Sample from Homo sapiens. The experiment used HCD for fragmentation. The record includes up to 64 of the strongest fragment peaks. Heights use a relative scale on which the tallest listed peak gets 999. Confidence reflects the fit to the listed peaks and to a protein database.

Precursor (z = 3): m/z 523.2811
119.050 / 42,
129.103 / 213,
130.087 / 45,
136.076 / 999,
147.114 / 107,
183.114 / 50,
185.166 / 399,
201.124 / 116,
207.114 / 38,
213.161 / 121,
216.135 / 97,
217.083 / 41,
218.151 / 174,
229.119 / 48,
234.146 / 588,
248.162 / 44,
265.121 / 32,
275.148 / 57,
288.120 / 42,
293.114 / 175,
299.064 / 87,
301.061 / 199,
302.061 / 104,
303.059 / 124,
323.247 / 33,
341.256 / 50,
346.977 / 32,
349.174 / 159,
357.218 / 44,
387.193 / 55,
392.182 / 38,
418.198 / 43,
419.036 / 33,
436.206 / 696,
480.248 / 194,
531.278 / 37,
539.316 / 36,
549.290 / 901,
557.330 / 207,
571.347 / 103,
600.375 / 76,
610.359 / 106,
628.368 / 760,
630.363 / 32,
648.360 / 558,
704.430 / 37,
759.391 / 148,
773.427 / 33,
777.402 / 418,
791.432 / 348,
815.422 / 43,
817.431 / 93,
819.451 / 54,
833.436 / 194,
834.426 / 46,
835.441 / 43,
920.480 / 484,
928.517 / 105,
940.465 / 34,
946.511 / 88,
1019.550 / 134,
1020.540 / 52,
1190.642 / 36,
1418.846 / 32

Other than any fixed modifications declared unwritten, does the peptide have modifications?
No, none to report.

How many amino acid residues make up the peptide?
The peptide has 14 residues.

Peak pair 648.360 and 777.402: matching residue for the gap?
A gap of 129.042 fits glutamate (E), residue mass 129.043.

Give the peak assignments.
147.11 y_1, 234.15 y_2, 349.17 y_3, 436.21 y_4, 549.29 y_5, 275.15 y_5²⁺, 648.36 y_6, 777.40 y_7, 940.47 y_8, 341.26 b_3, 557.33 b_5, 628.37 b_6, 791.43 b_7, 920.48 b_8, 1019.55 b_9, 129.10 y_1-H2O, 130.09 y_1-NH3, 216.14 y_2-H2O, 418.20 y_4-H2O, 531.28 y_5-H2O, 759.39 y_7-H2O, 323.25 b_3-H2O, 539.32 b_5-H2O, 610.36 b_6-H2O, 773.43 b_7-H2O, 600.38 a_6, 183.11 internal LS-H2O, 185.17 internal LV-CO, 201.12 internal LS, 213.16 internal LV, 217.08 internal SE, 229.12 internal EV, 265.12 internal YE-CO, 288.12 internal SEA, 293.11 internal YE, 392.18 internal YEV, 136.08 imm Y

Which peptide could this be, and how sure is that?
KLVSEAYEVLSDSK
Estimated probability: 0.99

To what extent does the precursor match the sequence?
Using the theoretical m/z of 523.2786, one obtains an error of +4.7 ppm.

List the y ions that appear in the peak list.
y1, y2, y3, y4, y5, y6, y7 and y8.